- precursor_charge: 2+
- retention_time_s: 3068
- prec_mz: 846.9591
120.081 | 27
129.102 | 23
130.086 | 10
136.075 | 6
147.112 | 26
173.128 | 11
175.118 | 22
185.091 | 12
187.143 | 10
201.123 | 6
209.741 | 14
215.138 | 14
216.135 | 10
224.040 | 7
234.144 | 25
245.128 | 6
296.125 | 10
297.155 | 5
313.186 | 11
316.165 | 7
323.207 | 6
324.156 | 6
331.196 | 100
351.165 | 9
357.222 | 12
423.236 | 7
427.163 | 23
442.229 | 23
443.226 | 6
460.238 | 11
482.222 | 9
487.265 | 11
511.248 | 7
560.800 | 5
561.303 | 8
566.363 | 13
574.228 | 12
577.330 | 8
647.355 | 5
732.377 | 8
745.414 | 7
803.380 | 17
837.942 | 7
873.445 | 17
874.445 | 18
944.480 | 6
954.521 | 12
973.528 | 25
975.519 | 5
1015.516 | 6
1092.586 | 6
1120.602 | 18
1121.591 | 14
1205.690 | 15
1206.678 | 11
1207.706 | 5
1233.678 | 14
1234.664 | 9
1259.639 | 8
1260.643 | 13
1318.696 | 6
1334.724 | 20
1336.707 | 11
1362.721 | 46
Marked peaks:
147.112 → y1 +K
234.144 → y2 +S
331.196 → y3 +P
460.238 → y4 +E
1336.707 → y11
201.123 → b2 +TV
357.222 → b3 +R
732.377 → b6 +PMF
423.236 → b7 2+ +L
973.528 → b8 +Q
487.265 → b8 2+
1120.602 → b9 +F
560.800 → b9 2+
1233.678 → b10 +I
1362.721 → b11 +E
129.102 → y1-H2O
130.086 → y1-NH3
216.135 → y2-H2O
313.186 → y3-H2O
442.229 → y4-H2O
1318.696 → y11-H2O
173.128 → a2
1205.690 → a10
1334.724 → a11
185.091 → internal PS
120.081 → imm. F
Best candidate: TVRPMFLQFIEPSK
Certainty: 0.99
Modified residues: none
Molecular formula: C79H125N19O20S
Monoisotopic mass: 1691.9069 Da
Precursor mass error: -1.9 ppm
Bonds covered: 10 of 13
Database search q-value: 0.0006

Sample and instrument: Peptides were generated by digestion with trypsin. Instrument: Q Exactive HF.